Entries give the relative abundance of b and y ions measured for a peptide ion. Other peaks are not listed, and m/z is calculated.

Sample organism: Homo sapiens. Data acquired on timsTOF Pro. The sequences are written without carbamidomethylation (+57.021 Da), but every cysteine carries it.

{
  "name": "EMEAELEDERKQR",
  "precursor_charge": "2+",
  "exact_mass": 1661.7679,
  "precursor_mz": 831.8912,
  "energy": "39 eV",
  "peak_list": [[431.272, 49, "y3"], [587.374, 24, "y4"], [590.213, 24, "b5"], [716.416, 29, "y5"], [831.443, 100, "y6"], [947.366, 46, "b8"], [1073.570, 41, "y8"]]
}

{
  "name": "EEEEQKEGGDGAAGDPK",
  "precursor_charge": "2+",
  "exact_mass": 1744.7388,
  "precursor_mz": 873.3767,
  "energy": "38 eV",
  "peak_list": [[244.166, 100, "y2"], [517.178, 24, "b4"], [558.288, 75, "y6"], [615.310, 88, "y7"], [645.236, 21, "b5"], [773.331, 24, "b6"], [844.380, 36, "y10"], [902.374, 37, "b7"], [973.422, 23, "y11"], [1131.444, 57, "b10"], [1502.588, 27, "b15"]]
}

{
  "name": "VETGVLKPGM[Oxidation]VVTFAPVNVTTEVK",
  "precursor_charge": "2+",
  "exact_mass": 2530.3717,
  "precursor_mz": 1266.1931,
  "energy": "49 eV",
  "peak_list": [[387.187, 100, "b4"], [476.271, 62, "y4"], [486.256, 35, "b5"], [577.319, 31, "y5"], [599.340, 68, "b6"], [727.435, 32, "b7"], [824.488, 41, "b8"], [986.552, 17, "y9"]]
}

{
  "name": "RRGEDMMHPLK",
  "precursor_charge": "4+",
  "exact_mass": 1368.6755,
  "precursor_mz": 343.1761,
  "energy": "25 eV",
  "peak_list": [[250.140, 38, "b4 2+"], [260.197, 17, "y2"], [307.654, 100, "b5 2+"], [357.250, 52, "y3"], [370.231, 20, "b3"], [373.174, 53, "b6 2+"], [436.212, 44, "y7 2+"], [438.694, 43, "b7 2+"], [494.309, 34, "y4"], [499.274, 31, "b4"], [507.224, 33, "b8 2+"], [614.300, 54, "b5"], [625.349, 22, "y5"], [745.341, 62, "b6"], [876.381, 18, "b7"]]
}

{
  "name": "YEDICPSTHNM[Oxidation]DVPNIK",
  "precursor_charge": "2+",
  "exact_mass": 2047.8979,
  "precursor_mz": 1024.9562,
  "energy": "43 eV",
  "peak_list": [[293.113, 27, "b2"], [408.140, 42, "b3"], [471.293, 100, "y4"], [521.224, 26, "b4"], [570.361, 41, "y5"], [681.255, 19, "b5"], [685.388, 57, "y6"], [865.340, 19, "b7"], [946.466, 53, "y8"], [1271.605, 21, "y11"], [1368.658, 35, "y12"], [1479.552, 9, "b12"]]
}

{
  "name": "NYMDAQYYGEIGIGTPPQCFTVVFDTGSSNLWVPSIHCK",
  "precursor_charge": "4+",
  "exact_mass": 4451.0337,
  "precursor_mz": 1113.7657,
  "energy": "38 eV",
  "peak_list": [[524.181, 23, "b4"], [595.218, 100, "b5"], [1235.467, 42, "b10"], [1388.665, 79, "y24 2+"], [1575.678, 71, "b14"]]
}

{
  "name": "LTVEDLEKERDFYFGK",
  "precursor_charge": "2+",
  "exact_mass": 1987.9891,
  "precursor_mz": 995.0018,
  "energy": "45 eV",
  "peak_list": [[215.139, 15, "b2"], [351.203, 39, "y3"], [443.250, 86, "b4"], [514.266, 100, "y4"], [558.277, 100, "b5"], [661.334, 74, "y5"], [800.404, 79, "b7"]]
}

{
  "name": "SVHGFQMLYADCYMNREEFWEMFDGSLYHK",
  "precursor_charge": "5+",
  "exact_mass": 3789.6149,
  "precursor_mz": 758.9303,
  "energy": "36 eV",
  "peak_list": [[284.172, 88, "y2"], [324.167, 15, "b3"], [352.690, 48, "y6 2+"], [381.188, 69, "b4"], [394.181, 27, "b7 2+"], [410.203, 6, "y7 2+"], [447.235, 23, "y3"], [450.723, 24, "b8 2+"], [483.738, 26, "y8 2+"], [528.257, 22, "b5"], [532.255, 29, "b9 2+"], [549.258, 15, "y9 2+"], [560.319, 27, "y4"], [613.779, 51, "y10 2+"], [647.351, 17, "y5"], [656.315, 100, "b6"], [704.373, 44, "y6"], [706.819, 17, "y11 2+"], [780.353, 6, "y12 2+"], [787.356, 63, "b7"], [819.400, 44, "y7"], [900.440, 16, "b8"], [909.396, 27, "y14 2+"], [966.468, 43, "y8"], [987.426, 18, "b16 2+"], [987.446, 9, "y15 2+"], [1044.468, 21, "y16 2+"], [1063.503, 26, "b9"], [1097.508, 16, "y9"], [1109.988, 49, "y17 2+"], [1116.469, 24, "b18 2+"], [1190.003, 6, "b19 2+"], [1191.520, 13, "y18 2+"], [1226.551, 16, "y10"], [1283.043, 25, "b20 2+"], [1329.048, 26, "y20 2+"], [1364.567, 7, "y21 2+"], [1559.699, 8, "y12"]]
}

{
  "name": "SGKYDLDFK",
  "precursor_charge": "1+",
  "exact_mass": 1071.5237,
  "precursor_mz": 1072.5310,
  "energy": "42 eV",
  "peak_list": [[522.292, 24, "y4"], [551.246, 100, "b5"], [637.319, 57, "y5"], [664.330, 72, "b6"], [779.357, 22, "b7"], [926.425, 61, "b8"]]
}

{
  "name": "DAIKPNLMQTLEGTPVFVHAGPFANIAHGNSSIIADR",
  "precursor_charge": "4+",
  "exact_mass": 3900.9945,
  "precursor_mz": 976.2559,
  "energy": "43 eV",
  "peak_list": [[290.146, 35, "y2"], [300.155, 12, "b3"], [428.250, 32, "b4"], [438.233, 9, "y8 2+"], [474.267, 21, "y4"], [525.303, 46, "b5"], [535.273, 59, "y10 2+"], [556.792, 62, "b10 2+"], [570.791, 28, "y11 2+"], [587.351, 99, "y5"], [639.346, 41, "b6"], [674.383, 54, "y6"], [677.855, 55, "b12 2+"], [684.355, 35, "y13 2+"], [706.366, 76, "b13 2+"], [719.873, 34, "y14 2+"], [752.430, 46, "b7"], [756.890, 50, "b14 2+"], [761.415, 11, "y7"], [841.934, 30, "y16 2+"], [870.445, 100, "y17 2+"], [875.458, 11, "y8"], [883.471, 52, "b8"], [905.963, 57, "y18 2+"], [928.485, 10, "b17 2+"], [932.480, 42, "y9"], [974.493, 22, "y19 2+"], [978.019, 34, "b18 2+"], [1011.529, 37, "b9"], [1024.027, 21, "y20 2+"], [1046.548, 35, "b19 2+"], [1069.538, 54, "y10"], [1082.067, 32, "b20 2+"], [1097.561, 54, "y21 2+"], [1112.577, 60, "b10"], [1140.576, 11, "y11"], [1147.095, 63, "y22 2+"], [1195.622, 48, "y23 2+"], [1225.661, 38, "b11"], [1246.146, 39, "y24 2+"], [1253.660, 42, "y12"], [1274.656, 19, "y25 2+"], [1325.178, 9, "b25 2+"], [1339.178, 37, "y26 2+"], [1367.703, 10, "y13"], [1512.773, 38, "b14"]]
}